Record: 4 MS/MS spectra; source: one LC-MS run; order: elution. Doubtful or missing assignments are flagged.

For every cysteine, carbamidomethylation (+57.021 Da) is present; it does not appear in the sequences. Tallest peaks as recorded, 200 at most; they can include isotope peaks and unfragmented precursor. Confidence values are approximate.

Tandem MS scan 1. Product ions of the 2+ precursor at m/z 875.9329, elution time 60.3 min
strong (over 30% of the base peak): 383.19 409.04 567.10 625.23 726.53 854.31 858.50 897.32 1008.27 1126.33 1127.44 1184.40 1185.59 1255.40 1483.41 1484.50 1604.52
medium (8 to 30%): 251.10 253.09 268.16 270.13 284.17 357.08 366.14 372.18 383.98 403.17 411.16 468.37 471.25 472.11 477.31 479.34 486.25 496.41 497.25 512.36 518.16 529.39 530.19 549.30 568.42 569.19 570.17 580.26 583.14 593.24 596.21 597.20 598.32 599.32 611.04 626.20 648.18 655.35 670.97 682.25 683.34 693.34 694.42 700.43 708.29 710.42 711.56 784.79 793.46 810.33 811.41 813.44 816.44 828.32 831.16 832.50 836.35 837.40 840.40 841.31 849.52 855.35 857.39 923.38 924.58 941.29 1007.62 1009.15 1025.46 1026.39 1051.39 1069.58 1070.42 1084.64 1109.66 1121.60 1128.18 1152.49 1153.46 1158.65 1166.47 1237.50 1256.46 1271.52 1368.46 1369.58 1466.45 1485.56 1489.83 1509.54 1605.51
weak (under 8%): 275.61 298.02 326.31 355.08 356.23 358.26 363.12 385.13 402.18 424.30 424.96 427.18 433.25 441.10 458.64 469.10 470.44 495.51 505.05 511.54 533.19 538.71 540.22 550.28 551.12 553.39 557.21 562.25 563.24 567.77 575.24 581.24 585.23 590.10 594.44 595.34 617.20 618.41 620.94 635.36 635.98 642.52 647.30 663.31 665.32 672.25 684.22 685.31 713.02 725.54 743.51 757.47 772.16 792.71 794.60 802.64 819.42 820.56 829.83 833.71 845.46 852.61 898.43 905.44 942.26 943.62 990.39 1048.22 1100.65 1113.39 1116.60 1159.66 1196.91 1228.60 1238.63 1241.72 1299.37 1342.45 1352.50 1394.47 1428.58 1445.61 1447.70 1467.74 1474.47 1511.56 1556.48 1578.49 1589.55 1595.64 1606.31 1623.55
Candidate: [Delta:H(2)C(2)]-LKDLETQSQDGTFDK, 0.75
Annotated peaks: 409.04 [y3] | 567.10 [y5] | 682.25 [y6] | 810.33 [y7] | 897.32 [y8] | 1025.46 [y9] | 1126.33 [y10] | 1255.40 [y11] | 1368.46 [y12] | 1483.41 [y13] | 268.16 [b2] | 383.19 [b3] | 625.23 [b5] | 726.53 [b6] | 854.31 [b7] | 941.29 [b8] | 1069.58 [b9] | 1184.40 [b10] | 1342.45 [b12] | 1604.52 [b14] | 1466.45 [y13-17] | 251.10 [b2-17] | 366.14 [b3-17] | 708.29 [b6-18] | 836.35 [b7-18] | 923.38 [b8-18] | 1051.39 [b9-18] | 1166.47 [b10-18] | 355.08 [a3] | 597.20 [a5] | 626.20 [b5 13C] | 683.34 [y6 13C] | 855.35 [b7 13C] | 898.43 [y8 13C] | 1026.39 [y9 13C] | 1127.44 [y10 13C] | 1256.46 [y11 13C] | 1369.58 [y12 13C] | 1484.50 [y13 13C] | 1605.51 [b14 13C]

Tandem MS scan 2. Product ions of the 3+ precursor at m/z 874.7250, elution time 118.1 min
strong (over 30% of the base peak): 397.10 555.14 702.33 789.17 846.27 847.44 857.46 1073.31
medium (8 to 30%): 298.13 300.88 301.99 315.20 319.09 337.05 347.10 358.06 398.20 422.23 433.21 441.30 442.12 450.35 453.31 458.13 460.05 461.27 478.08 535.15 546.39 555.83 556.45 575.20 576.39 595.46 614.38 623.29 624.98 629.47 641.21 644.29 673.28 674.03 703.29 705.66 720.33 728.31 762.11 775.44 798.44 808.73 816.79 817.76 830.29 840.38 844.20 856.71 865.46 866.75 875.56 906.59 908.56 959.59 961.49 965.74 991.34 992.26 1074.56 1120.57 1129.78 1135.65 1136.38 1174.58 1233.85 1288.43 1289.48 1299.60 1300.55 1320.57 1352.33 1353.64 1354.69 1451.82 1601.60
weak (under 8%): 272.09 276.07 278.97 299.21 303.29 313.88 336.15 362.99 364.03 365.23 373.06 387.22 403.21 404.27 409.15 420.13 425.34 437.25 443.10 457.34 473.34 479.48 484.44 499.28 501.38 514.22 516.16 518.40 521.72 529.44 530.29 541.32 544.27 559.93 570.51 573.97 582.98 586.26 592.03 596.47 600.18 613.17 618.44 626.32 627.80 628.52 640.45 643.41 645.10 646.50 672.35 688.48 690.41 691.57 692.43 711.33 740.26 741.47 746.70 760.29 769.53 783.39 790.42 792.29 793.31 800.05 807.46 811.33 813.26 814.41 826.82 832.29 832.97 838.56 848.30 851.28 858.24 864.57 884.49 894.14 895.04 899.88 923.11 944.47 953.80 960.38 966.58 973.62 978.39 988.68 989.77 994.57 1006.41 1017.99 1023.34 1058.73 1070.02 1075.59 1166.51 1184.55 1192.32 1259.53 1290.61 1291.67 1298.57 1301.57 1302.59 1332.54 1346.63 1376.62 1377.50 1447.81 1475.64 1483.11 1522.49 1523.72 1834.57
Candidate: unassigned

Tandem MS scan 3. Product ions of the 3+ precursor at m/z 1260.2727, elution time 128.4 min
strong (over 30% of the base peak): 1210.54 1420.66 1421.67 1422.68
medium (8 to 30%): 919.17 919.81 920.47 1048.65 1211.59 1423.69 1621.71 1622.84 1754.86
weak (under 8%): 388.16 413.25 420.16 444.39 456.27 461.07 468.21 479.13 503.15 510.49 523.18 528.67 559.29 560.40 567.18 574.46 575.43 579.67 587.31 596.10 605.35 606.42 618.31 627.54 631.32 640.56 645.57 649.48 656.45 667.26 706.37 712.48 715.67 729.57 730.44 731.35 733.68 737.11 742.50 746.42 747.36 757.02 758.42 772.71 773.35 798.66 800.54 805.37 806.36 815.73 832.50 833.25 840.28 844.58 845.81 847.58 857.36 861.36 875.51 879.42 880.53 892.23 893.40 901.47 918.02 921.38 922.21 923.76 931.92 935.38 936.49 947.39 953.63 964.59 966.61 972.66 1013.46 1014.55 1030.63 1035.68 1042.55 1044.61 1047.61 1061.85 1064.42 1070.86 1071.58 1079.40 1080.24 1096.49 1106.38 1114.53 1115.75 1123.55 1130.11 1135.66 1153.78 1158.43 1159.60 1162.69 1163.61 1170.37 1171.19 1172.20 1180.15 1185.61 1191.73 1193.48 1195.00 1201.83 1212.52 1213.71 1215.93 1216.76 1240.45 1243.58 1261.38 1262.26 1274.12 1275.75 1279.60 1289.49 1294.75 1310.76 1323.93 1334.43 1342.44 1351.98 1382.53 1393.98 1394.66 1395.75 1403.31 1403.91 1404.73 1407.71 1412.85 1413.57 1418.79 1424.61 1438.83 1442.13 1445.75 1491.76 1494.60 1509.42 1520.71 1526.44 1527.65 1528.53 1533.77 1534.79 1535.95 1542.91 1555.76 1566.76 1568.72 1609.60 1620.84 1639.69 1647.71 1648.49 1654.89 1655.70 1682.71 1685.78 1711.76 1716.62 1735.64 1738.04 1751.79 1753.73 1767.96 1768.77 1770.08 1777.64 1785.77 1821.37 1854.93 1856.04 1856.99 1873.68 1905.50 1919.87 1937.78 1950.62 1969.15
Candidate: GAAGTQYDDSN[Deamidated]M[Oxidation]GQNKVGLSFSLPIYQGGMVNSQVK, 0.40; GAAGTQYDDSNM[Oxidation]GQN[Deamidated]KVGLSFSLPIYQGGMVNSQVK, 0.20; GAAGTQYDDSNM[Oxidation]GQ[Deamidated]NKVGLSFSLPIYQGGMVNSQVK, 0.10; GAAGTQYDDSNM[Oxidation]GQNKVGLSFSLPIYQGGMVNSQVK as its M+1 isotope, 0.05
Annotated peaks for the first candidate: 805.37 [y7] | 1047.61 [y10] | 1210.54 [y11] | 1420.66 [y13] | 1533.77 [y14] | 1620.84 [y15] | 1854.93 [y17] | 879.42 [b9] | 1413.57 [b14] | 1655.70 [b16] | 1754.86 [b17] | 919.17 [y9 or y17-18(2+)] | 806.36 [y7 13C] | 1211.59 [y11 13C] | 1421.67 [y13 13C] | 1534.79 [y14 13C] | 1856.04 [y17 13C]

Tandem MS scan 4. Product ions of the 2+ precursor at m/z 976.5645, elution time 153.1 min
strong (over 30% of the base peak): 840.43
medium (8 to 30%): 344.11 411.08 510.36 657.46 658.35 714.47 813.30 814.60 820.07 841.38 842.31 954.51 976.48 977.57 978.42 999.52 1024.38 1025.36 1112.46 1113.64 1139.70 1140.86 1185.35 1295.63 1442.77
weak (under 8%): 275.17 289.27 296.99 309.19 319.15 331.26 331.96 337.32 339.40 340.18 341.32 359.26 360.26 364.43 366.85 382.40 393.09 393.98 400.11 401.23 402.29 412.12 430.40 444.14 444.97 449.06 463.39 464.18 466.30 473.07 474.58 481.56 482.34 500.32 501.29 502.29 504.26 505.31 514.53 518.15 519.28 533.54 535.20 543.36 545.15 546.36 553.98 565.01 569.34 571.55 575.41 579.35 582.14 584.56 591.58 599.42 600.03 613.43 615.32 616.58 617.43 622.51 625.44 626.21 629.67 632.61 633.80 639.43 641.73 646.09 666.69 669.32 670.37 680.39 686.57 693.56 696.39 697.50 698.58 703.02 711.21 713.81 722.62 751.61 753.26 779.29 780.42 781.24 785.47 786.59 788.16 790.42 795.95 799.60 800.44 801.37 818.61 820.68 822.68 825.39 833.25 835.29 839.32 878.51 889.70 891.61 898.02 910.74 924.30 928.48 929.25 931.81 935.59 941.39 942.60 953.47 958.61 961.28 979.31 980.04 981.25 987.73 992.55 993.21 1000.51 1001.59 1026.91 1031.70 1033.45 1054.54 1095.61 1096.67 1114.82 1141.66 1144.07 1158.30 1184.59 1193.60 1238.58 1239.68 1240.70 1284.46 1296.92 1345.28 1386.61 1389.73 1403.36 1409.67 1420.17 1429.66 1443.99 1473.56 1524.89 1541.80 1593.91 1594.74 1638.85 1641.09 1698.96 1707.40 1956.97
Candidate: [Delta:H(2)C(2)]-SSIPVFGVDALPEALALVK, 0.90
Bond coverage: 12 of 18
From protein: D-galactose/methyl-galactoside binding periplasmic protein MglB (mglB, P0AEE5)
Annotated peaks: 359.26 [y3] | 430.40 [y4] | 543.36 [y5] | 840.43 [y8] | 953.47 [y9] | 1024.38 [y10] | 1139.70 [y11] | 1238.58 [y12] | 1295.63 [y13] | 1442.77 [y14] | 1541.80 [y15] | 820.07 [y16(2+)] | 411.08 [b4] | 510.36 [b5] | 657.46 [b6] | 714.47 [b7] | 813.30 [b8] | 928.48 [b9] | 999.52 [b10] | 1112.46 [b11] | 935.59 [y9-18] | 393.09 [b4-18] | 482.34 [a5] | 785.47 [a8] | 412.12 [b4 13C] | 841.38 [y8 13C] | 1000.51 [b10 13C] | 1140.86 [y11 13C]

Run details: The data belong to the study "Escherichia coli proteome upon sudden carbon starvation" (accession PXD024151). Derived from Escherichia coli. The enzyme used for digestion was trypsin. How were the spectra acquired? On LTQ Orbitrap Elite, using CID. MS2 resolution: low (0.5 m/z tolerance).